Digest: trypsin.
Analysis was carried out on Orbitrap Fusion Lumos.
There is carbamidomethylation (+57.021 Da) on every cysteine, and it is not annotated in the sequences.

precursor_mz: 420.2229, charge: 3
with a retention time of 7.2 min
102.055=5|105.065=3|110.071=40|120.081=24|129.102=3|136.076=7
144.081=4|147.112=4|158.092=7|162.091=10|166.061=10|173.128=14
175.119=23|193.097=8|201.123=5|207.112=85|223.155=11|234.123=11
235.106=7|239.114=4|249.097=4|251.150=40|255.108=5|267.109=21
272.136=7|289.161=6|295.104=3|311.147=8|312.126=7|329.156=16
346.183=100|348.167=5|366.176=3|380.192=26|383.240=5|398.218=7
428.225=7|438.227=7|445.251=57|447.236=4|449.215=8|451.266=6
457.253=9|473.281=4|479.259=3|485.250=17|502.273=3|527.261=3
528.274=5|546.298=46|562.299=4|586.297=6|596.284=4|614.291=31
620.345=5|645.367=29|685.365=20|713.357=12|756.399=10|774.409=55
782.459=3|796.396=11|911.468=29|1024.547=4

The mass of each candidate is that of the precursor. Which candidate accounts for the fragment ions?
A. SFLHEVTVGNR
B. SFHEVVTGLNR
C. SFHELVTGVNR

Choice A, SFLHEVTVGNR. Looking at matched b and y ions, we get 13 for A, 4 for B and 9 for C.

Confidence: 0.99
Fragment annotation:
102.06,Imm-E
110.07,Imm-H
120.08,Imm-F
158.09,y_1-NH3
173.13,VT-CO internal
175.12,y_1
201.12,VT internal
207.11,a_2
223.16,LH-CO internal
234.12,b_4-H2O++
235.11,b_2
239.11,HE-CO internal
249.10,HE-H2O internal
251.15,LH internal
267.11,HE internal
272.14,y_2-NH3
289.16,y_2
329.16,y_3-NH3
346.18,y_3
348.17,HEV-H2O internal
366.18,HEV internal
380.19,LHE internal
398.22,FLH internal
428.23,y_4-NH3
445.25,y_4
447.24,y_8-H2O++
457.25,a_4
479.26,LHEV internal
485.25,b_4
527.26,FLHE internal
546.30,y_5
586.30,a_5
596.28,b_5-H2O
614.29,b_5
645.37,y_6
685.37,a_6
713.36,b_6
756.40,y_7-H2O
774.41,y_7
796.40,b_7-H2O
911.47,y_8
1024.55,y_9